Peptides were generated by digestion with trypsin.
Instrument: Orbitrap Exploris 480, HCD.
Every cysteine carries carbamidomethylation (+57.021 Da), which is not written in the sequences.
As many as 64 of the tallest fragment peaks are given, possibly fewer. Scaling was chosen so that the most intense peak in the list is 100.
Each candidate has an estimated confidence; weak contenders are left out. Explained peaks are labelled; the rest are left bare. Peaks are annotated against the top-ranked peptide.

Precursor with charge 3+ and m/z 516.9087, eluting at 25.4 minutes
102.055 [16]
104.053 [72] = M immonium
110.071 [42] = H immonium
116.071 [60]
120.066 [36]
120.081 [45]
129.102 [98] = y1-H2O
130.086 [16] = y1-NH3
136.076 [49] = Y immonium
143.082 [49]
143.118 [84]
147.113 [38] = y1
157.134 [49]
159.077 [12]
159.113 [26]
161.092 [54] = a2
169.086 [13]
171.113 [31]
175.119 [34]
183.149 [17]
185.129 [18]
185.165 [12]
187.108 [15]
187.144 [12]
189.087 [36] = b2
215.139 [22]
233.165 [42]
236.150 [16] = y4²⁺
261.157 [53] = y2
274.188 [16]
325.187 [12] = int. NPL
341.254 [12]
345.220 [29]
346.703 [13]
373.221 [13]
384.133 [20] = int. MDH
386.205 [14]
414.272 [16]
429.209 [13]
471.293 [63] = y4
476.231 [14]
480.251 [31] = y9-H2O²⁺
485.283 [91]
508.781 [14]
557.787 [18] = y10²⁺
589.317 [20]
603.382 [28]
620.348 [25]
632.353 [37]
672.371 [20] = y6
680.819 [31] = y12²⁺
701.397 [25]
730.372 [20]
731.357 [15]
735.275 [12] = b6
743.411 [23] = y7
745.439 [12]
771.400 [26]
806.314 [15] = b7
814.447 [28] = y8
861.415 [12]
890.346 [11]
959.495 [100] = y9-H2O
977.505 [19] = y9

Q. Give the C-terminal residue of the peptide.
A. Lysine [K].

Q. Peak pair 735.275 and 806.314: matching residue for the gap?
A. A difference of 71.039 is observed; it matches alanine (A), residue mass 71.037.

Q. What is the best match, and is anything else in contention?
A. STMDHYAASNPLNK (prob. 99%)

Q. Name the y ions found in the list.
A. y1, y2, y4, y6, y7, y8, y9, y10 and y12.

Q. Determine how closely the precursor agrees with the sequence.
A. The m/z calculates to 516.9086, so the error is +0.3 ppm.